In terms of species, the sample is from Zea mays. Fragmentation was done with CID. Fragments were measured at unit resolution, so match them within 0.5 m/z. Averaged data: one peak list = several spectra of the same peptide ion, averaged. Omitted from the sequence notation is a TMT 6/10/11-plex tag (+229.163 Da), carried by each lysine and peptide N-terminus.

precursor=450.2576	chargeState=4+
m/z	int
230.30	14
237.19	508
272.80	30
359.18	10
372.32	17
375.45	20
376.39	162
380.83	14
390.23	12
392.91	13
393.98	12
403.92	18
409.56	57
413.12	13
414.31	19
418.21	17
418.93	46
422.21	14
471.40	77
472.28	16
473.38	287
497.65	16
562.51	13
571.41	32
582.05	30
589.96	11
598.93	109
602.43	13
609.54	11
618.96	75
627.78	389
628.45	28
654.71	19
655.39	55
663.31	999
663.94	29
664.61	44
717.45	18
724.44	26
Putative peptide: AAVMDWHTLAPK (0.99)
Modified residues: only the fixed ones
Elemental formula: C77[13C]8H134N18[15N]2O20S
Monoisotopic mass: 1797.0013 Da
Matched intensity: 83%
Bonds covered: 6 of 11
Fragment annotation: 663.31 b10^2+ | 237.19 y2^2+ | 627.78 b9^2+ | 473.38 y2 | 376.39 y1 | 598.93 y8^2+ | 471.40 b3 | 618.96 b9-H2O^2+ | 664.61 y9^2+ | 571.41 b8^2+ | 272.80 y3^2+ | 472.28 b3 13C